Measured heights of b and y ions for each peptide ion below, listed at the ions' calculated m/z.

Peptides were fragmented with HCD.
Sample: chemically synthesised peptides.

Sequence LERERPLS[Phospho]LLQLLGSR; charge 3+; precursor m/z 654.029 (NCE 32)
mz: 175.119 | ab: 26 | label: y1
mz: 319.172 | ab: 30 | label: y3
mz: 342.693 | ab: 48 | label: b5²⁺
mz: 391.219 | ab: 8 | label: b6²⁺
mz: 432.257 | ab: 45 | label: y4
mz: 447.761 | ab: 37 | label: b7²⁺
mz: 528.278 | ab: 8 | label: b4
mz: 545.341 | ab: 50 | label: y5
mz: 644.345 | ab: 30 | label: b10²⁺
mz: 673.399 | ab: 100 | label: y6
mz: 708.374 | ab: 28 | label: b11²⁺
mz: 716.905 | ab: 11 | label: y12²⁺
mz: 764.916 | ab: 25 | label: b12²⁺
mz: 786.483 | ab: 57 | label: y7
mz: 899.567 | ab: 86 | label: y8

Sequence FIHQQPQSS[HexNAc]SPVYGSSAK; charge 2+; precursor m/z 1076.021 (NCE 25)
mz: 305.182 | ab: 3 | label: y3
mz: 392.214 | ab: 2 | label: y4
mz: 398.219 | ab: 33 | label: b3
mz: 449.235 | ab: 20 | label: y5
mz: 526.277 | ab: 34 | label: b4
mz: 612.299 | ab: 21 | label: y6
mz: 654.336 | ab: 100 | label: b5
mz: 808.420 | ab: 20 | label: y8
mz: 879.447 | ab: 11 | label: b7
mz: 895.452 | ab: 4 | label: y9
mz: 945.945 | ab: 31 | label: y16²⁺
mz: 966.479 | ab: 26 | label: b8
mz: 1185.563 | ab: 3 | label: y10
mz: 1272.595 | ab: 3 | label: y11
mz: 1497.707 | ab: 42 | label: y13
mz: 1625.765 | ab: 8 | label: y14

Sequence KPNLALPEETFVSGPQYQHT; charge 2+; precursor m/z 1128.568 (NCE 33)
mz: 226.155 | ab: 17 | label: b2
mz: 257.124 | ab: 47 | label: y2
mz: 340.198 | ab: 9 | label: b3
mz: 385.183 | ab: 11 | label: y3
mz: 453.282 | ab: 20 | label: b4
mz: 524.319 | ab: 45 | label: b5
mz: 548.246 | ab: 13 | label: y4
mz: 637.403 | ab: 100 | label: b6
mz: 773.358 | ab: 22 | label: y6
mz: 810.370 | ab: 2 | label: y14²⁺
mz: 830.379 | ab: 26 | label: y7
mz: 854.949 | ab: 2 | label: b16²⁺
mz: 863.499 | ab: 4 | label: b8
mz: 917.411 | ab: 35 | label: y8
mz: 992.541 | ab: 7 | label: b9
mz: 1016.480 | ab: 10 | label: y9
mz: 1069.039 | ab: 3 | label: b19²⁺
mz: 1093.589 | ab: 3 | label: b10
mz: 1163.548 | ab: 4 | label: y10
mz: 1240.657 | ab: 5 | label: b11
mz: 1264.596 | ab: 5 | label: y11
mz: 1339.726 | ab: 10 | label: b12
mz: 1393.638 | ab: 2 | label: y12
mz: 1426.758 | ab: 4 | label: b13
mz: 1619.734 | ab: 10 | label: y14

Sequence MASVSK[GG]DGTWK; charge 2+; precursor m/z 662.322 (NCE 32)
mz: 147.113 | ab: 42 | label: y1
mz: 203.085 | ab: 30 | label: b2
mz: 290.117 | ab: 27 | label: b3
mz: 468.233 | ab: 11 | label: y7²⁺
mz: 491.261 | ab: 23 | label: y4
mz: 561.283 | ab: 11 | label: y9²⁺
mz: 606.288 | ab: 28 | label: y5
mz: 848.426 | ab: 14 | label: y6
mz: 935.458 | ab: 100 | label: y7
mz: 1034.526 | ab: 25 | label: y8
mz: 1121.559 | ab: 36 | label: y9
mz: 1192.596 | ab: 15 | label: y10

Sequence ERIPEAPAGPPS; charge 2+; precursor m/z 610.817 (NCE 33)
mz: 106.050 | ab: 1 | label: y1
mz: 203.103 | ab: 39 | label: y2
mz: 286.151 | ab: 9 | label: b2
mz: 300.155 | ab: 100 | label: y3
mz: 348.687 | ab: 2 | label: b6²⁺
mz: 357.177 | ab: 18 | label: y4
mz: 397.214 | ab: 9 | label: b7²⁺
mz: 399.235 | ab: 10 | label: b3
mz: 428.214 | ab: 1 | label: y5
mz: 432.732 | ab: 4 | label: b8²⁺
mz: 461.243 | ab: 13 | label: b9²⁺
mz: 496.288 | ab: 2 | label: b4
mz: 509.769 | ab: 6 | label: b10²⁺
mz: 525.267 | ab: 20 | label: y6
mz: 596.304 | ab: 4 | label: y7
mz: 625.330 | ab: 13 | label: b5
mz: 696.367 | ab: 35 | label: b6
mz: 793.420 | ab: 2 | label: b7
mz: 822.399 | ab: 3 | label: y9
mz: 864.457 | ab: 22 | label: b8
mz: 921.479 | ab: 100 | label: b9
mz: 1018.532 | ab: 2 | label: b10

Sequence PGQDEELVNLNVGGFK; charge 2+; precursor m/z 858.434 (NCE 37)
mz: 147.113 | ab: 28 | label: y1
mz: 155.081 | ab: 21 | label: b2
mz: 283.140 | ab: 66 | label: b3
mz: 294.181 | ab: 21 | label: y2
mz: 351.203 | ab: 26 | label: y3
mz: 398.167 | ab: 73 | label: b4
mz: 408.224 | ab: 100 | label: y4
mz: 507.293 | ab: 51 | label: y5
mz: 527.210 | ab: 18 | label: b5
mz: 621.336 | ab: 49 | label: y6
mz: 656.252 | ab: 27 | label: b6
mz: 734.420 | ab: 28 | label: y7
mz: 769.336 | ab: 24 | label: b7
mz: 848.462 | ab: 56 | label: y8
mz: 868.405 | ab: 15 | label: b8
mz: 947.531 | ab: 38 | label: y9
mz: 982.448 | ab: 10 | label: b9
mz: 1060.615 | ab: 21 | label: y10
mz: 1095.532 | ab: 3 | label: b10
mz: 1189.658 | ab: 13 | label: y11
mz: 1209.575 | ab: 1 | label: b11
mz: 1318.700 | ab: 7 | label: y12
mz: 1433.727 | ab: 7 | label: y13
mz: 1618.807 | ab: 4 | label: y15

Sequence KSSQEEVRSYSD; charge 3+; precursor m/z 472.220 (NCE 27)
mz: 134.045 | ab: 65 | label: y1
mz: 216.134 | ab: 4 | label: b2
mz: 221.077 | ab: 33 | label: y2
mz: 280.637 | ab: 2 | label: b5²⁺
mz: 303.166 | ab: 2 | label: b3
mz: 345.159 | ab: 2 | label: b6²⁺
mz: 431.225 | ab: 8 | label: b4
mz: 472.743 | ab: 19 | label: b8²⁺
mz: 516.259 | ab: 16 | label: b9²⁺
mz: 560.267 | ab: 13 | label: b5
mz: 597.791 | ab: 71 | label: b10²⁺
mz: 641.307 | ab: 100 | label: b11²⁺
mz: 689.310 | ab: 10 | label: b6
mz: 726.342 | ab: 16 | label: y6
mz: 788.378 | ab: 1 | label: b7
mz: 855.384 | ab: 7 | label: y7
mz: 984.427 | ab: 1 | label: y8

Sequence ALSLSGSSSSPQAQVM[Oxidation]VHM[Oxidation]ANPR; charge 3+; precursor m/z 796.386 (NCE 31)
mz: 175.119 | ab: 17 | label: y1
mz: 185.128 | ab: 69 | label: b2
mz: 272.160 | ab: 72 | label: b3
mz: 371.177 | ab: 7 | label: y6²⁺
mz: 386.215 | ab: 14 | label: y3
mz: 457.252 | ab: 17 | label: y4
mz: 472.277 | ab: 7 | label: b5
mz: 494.229 | ab: 3 | label: y8²⁺
mz: 543.763 | ab: 10 | label: y9²⁺
mz: 604.287 | ab: 21 | label: y5
mz: 607.792 | ab: 7 | label: y10²⁺
mz: 643.311 | ab: 17 | label: y11²⁺
mz: 741.346 | ab: 31 | label: y6
mz: 755.866 | ab: 100 | label: y13²⁺
mz: 799.382 | ab: 28 | label: y14²⁺
mz: 840.414 | ab: 14 | label: y7
mz: 842.898 | ab: 17 | label: y15²⁺
mz: 886.414 | ab: 17 | label: y16²⁺
mz: 929.930 | ab: 10 | label: y17²⁺
mz: 958.441 | ab: 28 | label: y18²⁺
mz: 987.450 | ab: 24 | label: y8
mz: 1001.957 | ab: 34 | label: y19²⁺
mz: 1086.518 | ab: 21 | label: y9
mz: 1102.015 | ab: 7 | label: y21²⁺
mz: 1102.537 | ab: 10 | label: b12
mz: 1214.577 | ab: 14 | label: y10
mz: 1285.614 | ab: 17 | label: y11
mz: 1510.725 | ab: 14 | label: y13